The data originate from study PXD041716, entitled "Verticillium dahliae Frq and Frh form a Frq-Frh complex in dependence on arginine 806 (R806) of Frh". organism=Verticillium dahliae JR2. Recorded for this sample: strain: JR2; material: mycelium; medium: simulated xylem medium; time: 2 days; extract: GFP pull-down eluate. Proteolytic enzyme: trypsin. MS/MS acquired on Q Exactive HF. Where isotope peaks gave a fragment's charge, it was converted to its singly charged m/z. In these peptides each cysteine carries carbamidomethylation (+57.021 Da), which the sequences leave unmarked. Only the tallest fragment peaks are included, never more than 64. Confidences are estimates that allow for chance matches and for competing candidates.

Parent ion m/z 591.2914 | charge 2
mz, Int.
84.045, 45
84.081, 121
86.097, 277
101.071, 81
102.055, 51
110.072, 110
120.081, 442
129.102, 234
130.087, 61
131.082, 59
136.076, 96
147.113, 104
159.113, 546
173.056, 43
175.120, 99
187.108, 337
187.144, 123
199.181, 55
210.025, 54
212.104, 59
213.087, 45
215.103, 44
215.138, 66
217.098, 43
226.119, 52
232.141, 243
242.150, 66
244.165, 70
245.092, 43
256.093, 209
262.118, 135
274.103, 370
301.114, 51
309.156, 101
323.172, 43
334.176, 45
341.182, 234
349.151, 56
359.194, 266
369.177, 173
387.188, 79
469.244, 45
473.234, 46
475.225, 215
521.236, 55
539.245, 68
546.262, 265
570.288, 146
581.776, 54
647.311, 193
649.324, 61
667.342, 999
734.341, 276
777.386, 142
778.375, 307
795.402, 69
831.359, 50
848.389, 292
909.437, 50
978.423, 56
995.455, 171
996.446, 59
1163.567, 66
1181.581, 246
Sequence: GDTIQPPNPDK (confidence 0.99)
PTMs: none | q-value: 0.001 | Residues the ladder does not order: G1-D2, P9-D10
Identified fragments: y1 at 147.113 | y3 at 359.194 | y4 at 473.234 | y5 at 570.288 | y6 at 667.342 | y6 2+ at 334.176 | y7 at 795.402 | b2 at 173.056 | b3 at 274.103 | b4 at 387.188 | y1-H2O at 129.102 | y1-NH3 at 130.087 | y3-H2O at 341.182 | y7-H2O at 777.386 | y7-NH3 at 778.375 | b3-H2O at 256.093 | b4-H2O at 369.177 | parent at 1181.581 | int PPN at 309.156 | int QPP at 323.172 | int PPNPD at 521.236 | imm. Q-NH3 at 84.045 | imm. K-NH3 at 84.081 | imm. L/I at 86.097 | imm. Q at 101.071